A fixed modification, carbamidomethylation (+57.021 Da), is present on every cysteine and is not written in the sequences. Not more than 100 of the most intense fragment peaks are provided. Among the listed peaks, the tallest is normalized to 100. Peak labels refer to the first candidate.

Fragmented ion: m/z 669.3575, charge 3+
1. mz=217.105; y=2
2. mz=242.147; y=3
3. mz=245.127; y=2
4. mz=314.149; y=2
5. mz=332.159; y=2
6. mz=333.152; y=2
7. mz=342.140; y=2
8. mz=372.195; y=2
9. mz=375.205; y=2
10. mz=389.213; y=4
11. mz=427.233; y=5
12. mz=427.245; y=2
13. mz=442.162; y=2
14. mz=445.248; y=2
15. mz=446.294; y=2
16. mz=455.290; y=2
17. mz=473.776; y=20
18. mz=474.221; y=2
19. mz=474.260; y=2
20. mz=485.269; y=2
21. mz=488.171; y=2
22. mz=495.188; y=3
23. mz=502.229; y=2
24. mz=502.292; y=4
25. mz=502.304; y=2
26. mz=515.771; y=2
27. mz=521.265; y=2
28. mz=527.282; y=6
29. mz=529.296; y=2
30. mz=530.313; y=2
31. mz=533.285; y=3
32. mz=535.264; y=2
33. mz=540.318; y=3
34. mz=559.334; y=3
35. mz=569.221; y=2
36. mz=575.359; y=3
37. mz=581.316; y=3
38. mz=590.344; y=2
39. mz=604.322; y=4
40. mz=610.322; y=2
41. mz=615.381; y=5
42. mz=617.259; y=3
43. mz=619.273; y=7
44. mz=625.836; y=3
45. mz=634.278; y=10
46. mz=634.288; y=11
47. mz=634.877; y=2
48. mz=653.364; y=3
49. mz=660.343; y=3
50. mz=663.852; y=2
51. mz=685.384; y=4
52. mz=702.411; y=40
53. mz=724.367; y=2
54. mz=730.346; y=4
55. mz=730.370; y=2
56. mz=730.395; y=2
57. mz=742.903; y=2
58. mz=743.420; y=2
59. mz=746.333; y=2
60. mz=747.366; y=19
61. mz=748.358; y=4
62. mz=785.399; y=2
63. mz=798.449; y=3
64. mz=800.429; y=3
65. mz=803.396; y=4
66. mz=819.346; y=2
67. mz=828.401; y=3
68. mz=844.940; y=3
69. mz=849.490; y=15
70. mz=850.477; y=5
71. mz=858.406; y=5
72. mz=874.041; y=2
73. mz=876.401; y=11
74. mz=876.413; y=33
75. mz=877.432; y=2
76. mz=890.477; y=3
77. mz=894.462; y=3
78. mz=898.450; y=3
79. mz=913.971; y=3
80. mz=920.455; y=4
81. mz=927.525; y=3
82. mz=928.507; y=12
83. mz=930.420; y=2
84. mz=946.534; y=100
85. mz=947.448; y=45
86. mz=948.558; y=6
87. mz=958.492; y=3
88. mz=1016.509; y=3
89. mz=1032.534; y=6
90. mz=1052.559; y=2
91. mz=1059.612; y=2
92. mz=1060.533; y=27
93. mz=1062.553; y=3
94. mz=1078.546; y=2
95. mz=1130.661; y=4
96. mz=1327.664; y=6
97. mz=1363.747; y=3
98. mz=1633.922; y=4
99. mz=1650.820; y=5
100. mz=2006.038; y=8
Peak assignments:
389.213 y_3 +QNK
502.304 y_4 +L
615.381 y_5 +L
702.411 y_6 +S
849.490 y_7 +F
946.534 y_8 +P
473.776 y_8^2+
1059.612 y_9 +L
530.313 y_9^2+
1130.661 y_10 +A
1633.922 y_14
634.288 b_5
747.366 b_6 +L
876.413 b_7 +E
947.448 b_8 +A
474.221 b_8^2+
1060.533 b_9 +L
372.195 y_3-NH3
485.269 y_4-NH3
685.384 y_6-NH3
928.507 y_8-H2O
502.229 b_4-H2O
617.259 b_5-NH3
730.346 b_6-NH3
858.406 b_7-H2O
930.420 b_8-NH3
800.429 b_14-H2O^2+
1032.534 a_9
245.127 internal-PF
314.149 internal-PFS-H2O
332.159 internal-PFS
375.205 internal-FNL
445.248 internal-LPFS
Sequences that fit:
  KEDFNLEALPFSLLQNK [99%]
PTMs: none; Molecular formula: C92H144N22O28; Theoretical neutral mass: 2005.0520 Da; Matched intensity: 64%; Bonds covered: 11 of 16; Neutral mass: 2005.051 Da

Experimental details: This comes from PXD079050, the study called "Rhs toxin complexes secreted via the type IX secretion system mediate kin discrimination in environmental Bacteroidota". The origin of the sample is Chryseobacterium nematophagum. Recorded for this sample: material: culture supernatant (secreted proteins); time: overnight culture; extract: TCA precipitation. The protein sample was treated with trypsin for digestion. The data come from timsTOF HT.